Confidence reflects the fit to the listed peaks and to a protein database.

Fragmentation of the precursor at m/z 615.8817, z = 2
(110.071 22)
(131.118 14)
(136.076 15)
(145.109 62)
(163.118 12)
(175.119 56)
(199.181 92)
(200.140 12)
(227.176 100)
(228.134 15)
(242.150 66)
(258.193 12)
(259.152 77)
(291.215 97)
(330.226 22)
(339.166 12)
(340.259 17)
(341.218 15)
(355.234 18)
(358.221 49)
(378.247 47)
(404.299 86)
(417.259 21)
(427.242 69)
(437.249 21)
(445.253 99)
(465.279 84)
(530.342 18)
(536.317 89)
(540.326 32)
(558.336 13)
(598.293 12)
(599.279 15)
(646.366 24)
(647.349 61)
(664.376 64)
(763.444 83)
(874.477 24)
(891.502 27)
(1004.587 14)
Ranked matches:
- LLLQVQASSK(itraq4), 99%
Modifications: an iTRAQ 4-plex tag on K10 | Molecular formula: C52[13C]3H99N14[15N]O16 | Matched intensity: 61% | Cleavages seen: 8 of 9 | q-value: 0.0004 | Taxon: Mus musculus | Precursor neutral mass: 1229.749 Da | Stretches of unproven order: none
Peak annotations: {"y_1+": 291.215, "y_2+": 378.247, "y_3+": 465.279, "y_4+": 536.317, "y_5+": 664.376, "y_6+": 763.444, "y_7+": 891.502, "y_8+": 1004.587, "b_2+": 227.176, "b_3+": 340.259, "y_5-H2O+": 646.366, "y_5-NH3+": 647.349, "y_7-NH3+": 874.477, "y_7-H2O++": 437.249, "a_2+": 199.181, "QV-CO internal": 200.140, "QV internal": 228.134, "LQ internal": 242.150, "LQV internal": 341.218, "LLQ internal": 355.234, "intact tag": 145.109}

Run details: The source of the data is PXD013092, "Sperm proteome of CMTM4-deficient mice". Sample species: Mus musculus. Experimental condition: material: sperm; itraq mix: Cmtm4 knockout and wild type. The digest was prepared with trypsin. MS/MS acquired on Q Exactive.